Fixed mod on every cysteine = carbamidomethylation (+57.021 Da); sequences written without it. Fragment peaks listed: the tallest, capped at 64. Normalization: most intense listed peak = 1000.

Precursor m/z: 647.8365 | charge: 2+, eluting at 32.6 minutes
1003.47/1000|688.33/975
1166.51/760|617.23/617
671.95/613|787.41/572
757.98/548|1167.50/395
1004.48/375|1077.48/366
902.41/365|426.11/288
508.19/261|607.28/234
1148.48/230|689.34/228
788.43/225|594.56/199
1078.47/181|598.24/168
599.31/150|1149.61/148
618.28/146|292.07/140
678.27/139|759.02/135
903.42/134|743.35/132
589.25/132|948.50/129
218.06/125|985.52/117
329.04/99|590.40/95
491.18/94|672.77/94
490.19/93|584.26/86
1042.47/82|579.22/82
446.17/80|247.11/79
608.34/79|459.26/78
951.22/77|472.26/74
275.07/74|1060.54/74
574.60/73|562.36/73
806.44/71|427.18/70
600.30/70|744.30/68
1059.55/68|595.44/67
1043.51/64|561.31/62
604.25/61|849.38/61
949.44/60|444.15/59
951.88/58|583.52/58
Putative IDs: {"KYTDVAGNVEAK": "confident, 99%"}
Modified residues: none
Elemental formula: C56H91N15O20
Error: +1.5 ppm
Share of listed intensity explained: 70%
Bond coverage: 10 of 11
Species: Mesomycoplasma hyopneumoniae
Measured neutral mass: 1293.658 Da
What each peak is:
y2	218.06
b2-17	275.07
b2	292.07
y4	446.17
b4-18	490.19
b4-17	491.18
b4	508.19
a5	579.22
y11^2	584.26
b5-18	589.25
b5	607.28
b5 M+1	608.34
y6	617.23
y6 M+1	618.28
b6	678.27
y7	688.33
y7 M+1	689.34
y8	787.41
y8 M+1	788.43
b8	849.38
y9	902.41
y9 M+1	903.42
b9	948.50
b9 M+1	949.44
y10-18	985.52
y10	1003.47
y10 M+1	1004.48
b10-18	1059.55
b10-17	1060.54
b10	1077.48
b10 M+1	1078.47
b11	1148.48
b11 M+1	1149.61
y11	1166.51
y11 M+1	1167.50

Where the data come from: Species in the dataset: Mesomycoplasma hyopneumoniae 232 and Mycoplasma feriruminatoris. Recorded for this sample: strain: 232; material: cells; medium: Hayflick medium without glucose with 0.5% sodium pyruvate; time: 48 h growth. Cleavage enzyme: trypsin. Spectra from LTQ Orbitrap Velos, fragmentation method CID. Fragment tolerance: 0.5 m/z.